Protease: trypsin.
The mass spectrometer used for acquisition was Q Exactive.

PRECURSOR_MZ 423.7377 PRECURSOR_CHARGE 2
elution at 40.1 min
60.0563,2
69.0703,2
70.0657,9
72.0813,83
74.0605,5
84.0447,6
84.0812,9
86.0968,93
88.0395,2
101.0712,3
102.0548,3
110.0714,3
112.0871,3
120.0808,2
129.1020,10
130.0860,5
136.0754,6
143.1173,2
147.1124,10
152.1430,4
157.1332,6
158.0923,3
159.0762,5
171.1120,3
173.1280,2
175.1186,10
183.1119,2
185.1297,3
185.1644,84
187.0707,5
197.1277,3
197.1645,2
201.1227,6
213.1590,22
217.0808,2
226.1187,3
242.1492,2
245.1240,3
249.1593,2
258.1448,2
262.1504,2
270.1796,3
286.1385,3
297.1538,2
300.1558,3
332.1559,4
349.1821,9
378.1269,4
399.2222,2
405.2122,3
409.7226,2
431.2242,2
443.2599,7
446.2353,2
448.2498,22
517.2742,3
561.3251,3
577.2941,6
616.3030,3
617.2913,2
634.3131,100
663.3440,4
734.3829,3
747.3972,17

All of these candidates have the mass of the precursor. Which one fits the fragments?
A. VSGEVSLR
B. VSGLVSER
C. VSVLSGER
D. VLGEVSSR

D = VLGEVSSR. b and y ion matches: 2 for A, 2 for B, 2 for C and 10 for D.

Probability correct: 0.99
Annotated peaks: 72.08 -> V immonium, 84.04 -> E-H2O immonium, 86.10 -> L/I immonium, 102.05 -> E immonium, 112.09 -> R-NH3 immonium, 143.12 -> int. LG-CO, 158.09 -> y1-NH3, 159.08 -> int. GE-CO, 171.11 -> int. LG, 175.12 -> y1, 185.16 -> a2, 187.07 -> int. GE, 213.16 -> b2, 245.12 -> y2-NH3, 262.15 -> y2, 270.18 -> b3, 286.14 -> int. GEV, 300.16 -> int. LGE, 332.16 -> y3-NH3, 349.18 -> y3, 399.22 -> b4, 431.22 -> y4-NH3, 448.25 -> y4, 577.29 -> y5, 616.30 -> y6-H2O, 617.29 -> y6-NH3, 634.31 -> y6, 747.40 -> y7
Probable co-eluting peptide: IAGYPQAK (2+, m/z 424.24): 147.11 -> y1, 185.13 -> b2, 242.15 -> b3, 405.21 -> b4, 443.26 -> y4, 663.34 -> y6, 734.38 -> y7